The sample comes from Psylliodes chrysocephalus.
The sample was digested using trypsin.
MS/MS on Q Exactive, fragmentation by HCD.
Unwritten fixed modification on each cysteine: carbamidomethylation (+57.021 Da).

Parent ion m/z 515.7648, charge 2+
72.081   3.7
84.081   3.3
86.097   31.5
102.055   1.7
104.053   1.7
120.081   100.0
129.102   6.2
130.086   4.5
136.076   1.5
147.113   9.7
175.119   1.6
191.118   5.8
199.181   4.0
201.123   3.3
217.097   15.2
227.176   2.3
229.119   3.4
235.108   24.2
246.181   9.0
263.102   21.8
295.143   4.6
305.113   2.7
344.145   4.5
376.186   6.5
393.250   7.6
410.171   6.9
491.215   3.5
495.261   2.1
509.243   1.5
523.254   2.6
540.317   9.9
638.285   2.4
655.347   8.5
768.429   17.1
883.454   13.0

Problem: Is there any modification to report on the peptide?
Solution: Nope.

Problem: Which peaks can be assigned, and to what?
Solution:
* 147.113 = y1
* 246.181 = y2
* 393.250 = y3
* 540.317 = y4
* 655.347 = y5
* 768.429 = y6
* 883.454 = y7
* 263.102 = b2
* 376.186 = b3
* 491.215 = b4
* 638.285 = b5
* 129.102 = y1-H2O
* 130.086 = y1-NH3
* 235.108 = a2
* 201.123 = internal DL-CO
* 229.119 = internal DL
* 295.143 = internal FF
* 344.145 = internal DLD
* 410.171 = internal DFF
* 509.243 = internal DFFV
* 523.254 = internal LDFF
* 72.081 = imm V
* 84.081 = imm K-NH3
* 86.097 = imm L/I
* 120.081 = imm F

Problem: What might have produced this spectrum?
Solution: FDLDFFVK
Assignment confidence: almost certain

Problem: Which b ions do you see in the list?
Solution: b2, b3, b4 and b5.

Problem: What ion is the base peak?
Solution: The ion at m/z 120.081 is imm F, corresponding to the immonium ion of phenylalanine.

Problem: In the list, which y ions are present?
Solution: y1, y2, y3, y4, y5, y6 and y7.